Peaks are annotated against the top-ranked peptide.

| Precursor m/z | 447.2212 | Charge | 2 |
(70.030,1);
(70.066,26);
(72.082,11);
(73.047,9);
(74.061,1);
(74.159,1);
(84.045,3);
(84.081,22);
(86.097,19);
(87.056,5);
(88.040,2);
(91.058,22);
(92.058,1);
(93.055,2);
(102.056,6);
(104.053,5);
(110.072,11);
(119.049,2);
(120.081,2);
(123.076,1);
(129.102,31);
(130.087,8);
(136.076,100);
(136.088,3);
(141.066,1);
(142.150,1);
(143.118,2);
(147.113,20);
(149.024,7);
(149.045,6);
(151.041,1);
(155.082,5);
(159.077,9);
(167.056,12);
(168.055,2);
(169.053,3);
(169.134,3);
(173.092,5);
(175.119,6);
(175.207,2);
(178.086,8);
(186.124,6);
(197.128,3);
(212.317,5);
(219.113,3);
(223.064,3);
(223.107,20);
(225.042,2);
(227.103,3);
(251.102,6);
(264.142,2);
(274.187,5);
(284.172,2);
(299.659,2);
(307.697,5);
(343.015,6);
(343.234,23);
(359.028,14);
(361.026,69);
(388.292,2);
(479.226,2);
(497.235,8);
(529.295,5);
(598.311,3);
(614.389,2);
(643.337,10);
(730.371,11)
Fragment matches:
y1 +K: 147.11
y3 +PV: 343.23
y5 +GE: 529.30
y6 +N: 643.34
y7 +S: 730.37
b2 +YS: 251.10
y1-H2O: 129.10
y1-NH3: 130.09
a2: 223.11
P immonium: 70.07
V immonium: 72.08
E-H2O immonium: 84.05
K-NH3 immonium: 84.08
N immonium: 87.06
E immonium: 102.06
Y immonium: 136.08
Best match: YSNGEPVK (98%)
Chemical formula: C39H60N10O14 | Monoisotopic mass: 892.4290 Da | Error: -1.3 ppm | Intensity explained: 50% | Cleavages seen: 5 of 7 | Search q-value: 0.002 | Measured neutral mass: 892.428 Da | Residues the ladder does not order: G4-E5, P6-V7

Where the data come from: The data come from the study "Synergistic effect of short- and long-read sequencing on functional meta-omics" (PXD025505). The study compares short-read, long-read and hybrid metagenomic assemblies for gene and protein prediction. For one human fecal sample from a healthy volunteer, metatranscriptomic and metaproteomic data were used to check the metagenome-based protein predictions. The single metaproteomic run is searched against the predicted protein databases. Recorded for this sample: organism: human gut metagenome; material: feces; clinical group: healthy; extract: protein fraction from sequential DNA/RNA/protein extraction, in-gel tryptic digest. The protease used was trypsin. MS instrument: Q Exactive HF.